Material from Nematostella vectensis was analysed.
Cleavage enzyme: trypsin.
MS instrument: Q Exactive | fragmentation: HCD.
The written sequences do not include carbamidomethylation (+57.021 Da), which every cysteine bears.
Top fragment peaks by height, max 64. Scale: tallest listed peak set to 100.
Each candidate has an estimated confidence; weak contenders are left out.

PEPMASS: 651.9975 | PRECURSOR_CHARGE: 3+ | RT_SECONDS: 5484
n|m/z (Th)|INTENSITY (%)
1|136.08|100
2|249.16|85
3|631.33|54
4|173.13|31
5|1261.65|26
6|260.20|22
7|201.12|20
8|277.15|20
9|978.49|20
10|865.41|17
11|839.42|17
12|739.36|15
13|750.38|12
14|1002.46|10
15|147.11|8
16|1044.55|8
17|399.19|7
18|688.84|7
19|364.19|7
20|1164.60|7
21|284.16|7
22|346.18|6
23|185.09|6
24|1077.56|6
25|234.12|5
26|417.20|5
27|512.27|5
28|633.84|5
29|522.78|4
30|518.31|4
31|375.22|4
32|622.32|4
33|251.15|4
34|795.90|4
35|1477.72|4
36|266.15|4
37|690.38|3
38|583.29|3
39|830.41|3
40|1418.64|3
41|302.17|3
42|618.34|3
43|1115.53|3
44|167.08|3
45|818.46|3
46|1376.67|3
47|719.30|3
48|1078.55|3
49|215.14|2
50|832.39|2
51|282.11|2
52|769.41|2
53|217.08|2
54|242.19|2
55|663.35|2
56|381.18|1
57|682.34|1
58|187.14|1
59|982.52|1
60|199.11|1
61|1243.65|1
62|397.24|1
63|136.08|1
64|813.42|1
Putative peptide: YLSLTDPSVLDSCKDLK, very strong, 99%
PTMs: only the fixed ones
Assignments: 136.08 (imm Y) | 147.11 (y(1)) | 167.08 (PS-H2O internal) | 173.13 (LS-CO internal) | 185.09 (PS internal) | 187.14 (LT-CO internal) | 201.12 (LS internal) | 215.14 (LT internal) | 217.08 (TD internal) | 242.19 (y(2)-H2O) | 249.16 (a(2)) | 260.20 (y(2)) | 266.15 (PSV-H2O internal) | 277.15 (b(2)) | 284.16 (PSV internal) | 302.17 (SLT internal) | 346.18 (b(3)-H2O) | 364.19 (b(3)) | 375.22 (y(3)) | 397.24 (PSVL internal) | 399.19 (DPSV internal) | 417.20 (SLTD internal) | 512.27 (PSVLD internal) | 622.32 (y(11)-H2O 2+) | 631.33 (y(11) 2+) | 663.35 (y(5)) | 688.84 (y(12) 2+) | 739.36 (y(13) 2+) | 750.38 (y(6)) | 795.90 (y(14) 2+) | 830.41 (y(15)-H2O 2+) | 839.42 (y(15) 2+) | 865.41 (y(7)) | 978.49 (y(8)) | 1077.56 (y(9)) | 1164.60 (y(10)) | 1261.65 (y(11)) | 1376.67 (y(12)) | 1477.72 (y(13))